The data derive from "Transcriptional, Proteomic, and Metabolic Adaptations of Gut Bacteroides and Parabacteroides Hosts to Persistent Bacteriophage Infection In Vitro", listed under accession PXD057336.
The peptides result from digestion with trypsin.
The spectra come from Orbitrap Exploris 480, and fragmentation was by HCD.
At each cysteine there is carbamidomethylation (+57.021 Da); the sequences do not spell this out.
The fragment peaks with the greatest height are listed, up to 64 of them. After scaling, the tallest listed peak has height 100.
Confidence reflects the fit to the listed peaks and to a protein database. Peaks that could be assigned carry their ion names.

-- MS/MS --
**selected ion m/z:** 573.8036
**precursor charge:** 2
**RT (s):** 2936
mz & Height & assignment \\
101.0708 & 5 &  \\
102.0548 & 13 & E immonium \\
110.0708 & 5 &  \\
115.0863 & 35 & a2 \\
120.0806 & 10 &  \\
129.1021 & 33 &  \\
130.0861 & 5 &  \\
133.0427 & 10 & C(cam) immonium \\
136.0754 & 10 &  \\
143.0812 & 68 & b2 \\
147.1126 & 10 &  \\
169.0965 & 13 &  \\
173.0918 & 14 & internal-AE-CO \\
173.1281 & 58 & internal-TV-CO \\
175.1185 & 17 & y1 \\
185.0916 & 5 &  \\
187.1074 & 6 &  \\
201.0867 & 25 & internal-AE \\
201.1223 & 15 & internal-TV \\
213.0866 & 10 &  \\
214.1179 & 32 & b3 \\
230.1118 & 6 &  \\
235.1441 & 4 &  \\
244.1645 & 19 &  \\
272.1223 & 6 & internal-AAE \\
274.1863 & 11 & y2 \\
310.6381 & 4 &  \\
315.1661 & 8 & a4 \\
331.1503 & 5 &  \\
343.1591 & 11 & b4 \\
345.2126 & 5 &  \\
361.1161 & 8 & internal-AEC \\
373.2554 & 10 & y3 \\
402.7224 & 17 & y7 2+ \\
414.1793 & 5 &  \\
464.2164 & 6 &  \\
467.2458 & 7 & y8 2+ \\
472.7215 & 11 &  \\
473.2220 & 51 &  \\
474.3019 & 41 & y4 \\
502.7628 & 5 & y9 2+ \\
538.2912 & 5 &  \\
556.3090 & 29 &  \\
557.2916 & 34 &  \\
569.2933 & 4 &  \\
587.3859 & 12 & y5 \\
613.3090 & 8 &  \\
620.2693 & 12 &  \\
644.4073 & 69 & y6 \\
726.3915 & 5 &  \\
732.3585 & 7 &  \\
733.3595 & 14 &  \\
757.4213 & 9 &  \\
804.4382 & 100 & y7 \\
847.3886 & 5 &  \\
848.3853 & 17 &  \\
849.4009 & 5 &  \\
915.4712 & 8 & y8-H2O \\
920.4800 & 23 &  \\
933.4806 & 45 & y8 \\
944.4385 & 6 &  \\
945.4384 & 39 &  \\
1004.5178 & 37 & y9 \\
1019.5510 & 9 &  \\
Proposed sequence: AAAECGITVVR - probable
Mods: only the fixed ones
Backbone bonds with an ion: 9 of 10
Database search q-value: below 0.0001